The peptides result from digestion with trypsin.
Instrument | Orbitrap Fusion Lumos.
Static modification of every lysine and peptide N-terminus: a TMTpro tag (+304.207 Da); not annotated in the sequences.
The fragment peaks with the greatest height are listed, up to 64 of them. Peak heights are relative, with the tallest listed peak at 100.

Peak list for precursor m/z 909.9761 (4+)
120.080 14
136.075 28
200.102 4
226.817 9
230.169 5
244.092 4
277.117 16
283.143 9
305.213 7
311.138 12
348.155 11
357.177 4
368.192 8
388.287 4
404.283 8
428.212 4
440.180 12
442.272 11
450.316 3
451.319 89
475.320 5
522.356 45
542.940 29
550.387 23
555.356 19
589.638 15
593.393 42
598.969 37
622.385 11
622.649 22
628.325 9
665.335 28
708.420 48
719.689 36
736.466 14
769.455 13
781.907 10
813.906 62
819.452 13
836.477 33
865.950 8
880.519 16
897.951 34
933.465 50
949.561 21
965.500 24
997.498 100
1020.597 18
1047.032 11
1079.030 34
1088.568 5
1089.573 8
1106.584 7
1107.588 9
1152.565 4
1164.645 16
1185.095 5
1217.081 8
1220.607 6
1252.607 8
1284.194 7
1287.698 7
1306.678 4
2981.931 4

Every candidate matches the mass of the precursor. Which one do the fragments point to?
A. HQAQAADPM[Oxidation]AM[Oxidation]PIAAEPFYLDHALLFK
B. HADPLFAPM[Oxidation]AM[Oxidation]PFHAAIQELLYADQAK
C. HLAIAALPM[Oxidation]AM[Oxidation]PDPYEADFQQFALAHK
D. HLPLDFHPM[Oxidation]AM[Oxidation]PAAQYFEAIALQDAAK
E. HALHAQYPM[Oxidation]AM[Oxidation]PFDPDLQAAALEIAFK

Answer: D (HLPLDFHPM[Oxidation]AM[Oxidation]PAAQYFEAIALQDAAK). The number of matched b and y ions is 2 for A, 5 for B, 3 for C, 24 for D and 2 for E.

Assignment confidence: secure, 99%
Peak labels:
- 120.080: imm. F
- 136.075: imm. Y
- 200.102: AQ internal
- 244.092: QD internal
- 277.117: FE internal
- 283.143: YF-CO internal
- 305.213: whole tag
- 311.138: YF internal
- 348.155: FEA internal
- 357.177: LQD internal
- 368.192: PAAQ internal
- 428.212: ALQD internal
- 440.180: YFE internal
- 442.272: b1
- 451.319: y1
- 522.356: y2
- 542.940: b11³⁺
- 555.356: b2
- 593.393: y3
- 598.969: b13³⁺
- 622.649: b14³⁺
- 665.335: b15³⁺
- 708.420: y4
- 719.689: b16³⁺
- 813.906: b11²⁺
- 819.452: y5-NH3
- 836.477: y5
- 880.519: b5
- 897.951: b13²⁺
- 933.465: b14²⁺
- 949.561: y6
- 997.498: b15²⁺
- 1020.597: y7
- 1079.030: b16²⁺
- 1152.565: b17²⁺
- 1164.645: b7
- 1217.081: b18²⁺
- 1252.607: b19²⁺
Apparently also in the isolation window: VAFFYSSPTVTDQNQWVK, 3+, precursor 909.15. Ions: b2 475.320, y2 550.387, b3 622.385, y3 736.466, b4 769.455, b7 1106.584